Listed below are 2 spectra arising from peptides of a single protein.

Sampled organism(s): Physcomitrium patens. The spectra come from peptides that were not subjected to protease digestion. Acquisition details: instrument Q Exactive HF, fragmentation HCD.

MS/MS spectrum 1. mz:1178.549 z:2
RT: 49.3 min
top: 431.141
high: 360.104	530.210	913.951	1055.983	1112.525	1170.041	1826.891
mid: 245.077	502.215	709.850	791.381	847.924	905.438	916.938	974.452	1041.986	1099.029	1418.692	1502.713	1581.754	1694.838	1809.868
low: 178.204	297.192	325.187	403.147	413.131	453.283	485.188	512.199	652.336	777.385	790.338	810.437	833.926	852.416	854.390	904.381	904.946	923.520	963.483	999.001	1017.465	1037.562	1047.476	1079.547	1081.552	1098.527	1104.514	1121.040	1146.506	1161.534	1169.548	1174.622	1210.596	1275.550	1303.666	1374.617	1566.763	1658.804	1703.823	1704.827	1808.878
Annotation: 790.338 = y6 | 904.381 = y7 | 1017.465 = y8 | 1146.506 = y9 | 1275.550 = y10 | 1374.617 = y11 | 1502.713 = y12 | 1658.804 = y14 | 1826.891 = y16 | 913.951 = y16^2 | 963.483 = y17^2 | 999.001 = y18^2 | 1121.040 = y20^2 | 245.077 = b2 | 360.104 = b3 | 431.141 = b4 | 530.210 = b5 | 854.390 = b9 | 1081.552 = b11 | 1210.596 = b12 | 1566.763 = b15 | 1703.823 = b16 | 852.416 = b16^2 | 916.938 = b17^2 | 974.452 = b18^2 | 1055.983 = b19^2 | 1112.525 = b20^2 | 1808.878 = y16-18 | 1809.868 = y16-17 | 904.946 = y16-18^2 | 905.438 = y16-17^2 | 413.131 = b4-18 | 512.199 = b5-18 | 1047.476 = b19-17^2 | 403.147 = a4 | 502.215 = a5 | 1169.548 = precursor-18^2 | 1170.041 = precursor-17^2 | 325.187 = internal VPAG | 453.283 = internal PAGVK | 1704.827 = b16 isotope
Candidate sequences:
* DEDAVPAGVKVEELNHEDYLN | confident

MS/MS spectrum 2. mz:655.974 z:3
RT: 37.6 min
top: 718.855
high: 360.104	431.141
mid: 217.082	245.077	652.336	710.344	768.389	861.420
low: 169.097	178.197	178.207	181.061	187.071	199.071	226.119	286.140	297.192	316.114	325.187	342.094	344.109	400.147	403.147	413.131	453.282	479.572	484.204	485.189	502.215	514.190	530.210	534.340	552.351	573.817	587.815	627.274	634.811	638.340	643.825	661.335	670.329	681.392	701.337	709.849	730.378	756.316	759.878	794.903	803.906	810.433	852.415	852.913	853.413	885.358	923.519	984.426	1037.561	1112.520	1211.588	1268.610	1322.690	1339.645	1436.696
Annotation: 400.147 = y3 | 514.190 = y4 | 756.316 = y6 | 885.358 = y7 | 984.426 = y8 | 1112.520 = y9 | 1211.588 = y10 | 1268.610 = y11 | 634.811 = y11^2 | 1436.696 = y13 | 718.855 = y13^2 | 768.389 = y14^2 | 803.906 = y15^2 | 861.420 = y16^2 | 245.077 = b2 | 360.104 = b3 | 431.141 = b4 | 530.210 = b5 | 1339.645 = b13 | 670.329 = b13^2 | 852.415 = b16^2 | 484.204 = y8-17^2 | 709.849 = y13-18^2 | 710.344 = y13-17^2 | 759.878 = y14-17^2 | 794.903 = y15-18^2 | 852.913 = y16-17^2 | 342.094 = b3-18 | 413.131 = b4-18 | 217.082 = a2 | 403.147 = a4 | 502.215 = a5 | 169.097 = internal PA | 187.071 = internal DA | 226.119 = internal PAG | 286.140 = internal DAV | 316.114 = internal EDA | 325.187 = internal VPAG | 453.282 = internal PAGVK | 552.351 = internal PAGVKV | 853.413 = y16-17^2 isotope
Candidate sequences:
* DEDAVPAGVKVEELNHED | confident

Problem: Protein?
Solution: Plastocyanin (LOC112295042, A9RDX6).

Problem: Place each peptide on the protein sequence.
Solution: DEDAVPAGVKVEELNHED (111-128), DEDAVPAGVKVEELNHEDYLN (111-131).

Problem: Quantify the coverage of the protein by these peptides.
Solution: 21 of its 166 residues (13%).